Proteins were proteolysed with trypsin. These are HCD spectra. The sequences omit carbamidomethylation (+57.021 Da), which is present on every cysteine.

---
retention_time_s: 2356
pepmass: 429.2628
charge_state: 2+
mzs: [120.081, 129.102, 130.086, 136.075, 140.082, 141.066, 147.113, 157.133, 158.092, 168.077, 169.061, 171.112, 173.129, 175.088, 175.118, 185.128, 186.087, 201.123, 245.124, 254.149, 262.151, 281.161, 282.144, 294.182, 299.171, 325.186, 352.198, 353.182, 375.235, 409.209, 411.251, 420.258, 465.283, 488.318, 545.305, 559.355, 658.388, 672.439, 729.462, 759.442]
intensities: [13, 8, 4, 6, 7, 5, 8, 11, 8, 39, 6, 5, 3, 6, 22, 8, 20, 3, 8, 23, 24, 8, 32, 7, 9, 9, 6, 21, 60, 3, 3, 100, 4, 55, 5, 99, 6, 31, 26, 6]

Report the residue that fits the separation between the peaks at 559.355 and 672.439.
For a gap of 113.084, the match is leucine or isoleucine (L/I), with residue mass 113.084.

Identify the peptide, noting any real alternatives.
QGIALLSR - near certain

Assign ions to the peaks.
precursor-18^2: 420.258
y5: 559.355
y3: 375.235
y4: 488.318
b2-18: 168.077
b3-17: 282.144
y6: 672.439
y7: 729.462
y2: 262.151
y1: 175.118
b4-17: 353.182
b2: 186.087
internal-IA-28: 157.133
b3: 299.171
internal-IA: 185.128
a2: 158.092
b3-18: 281.161
y2-17: 245.124
b2-17: 169.061
b4-18: 352.198
internal-GI: 171.112
b5-18: 465.283
internal-LS: 201.123
internal-LS-28: 173.129

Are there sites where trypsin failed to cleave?
Missed cleavages: none.

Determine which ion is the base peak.
m/z 420.258 is assigned as precursor-18^2, that is, the whole peptide after loss of water.

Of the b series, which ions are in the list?
b2 and b3.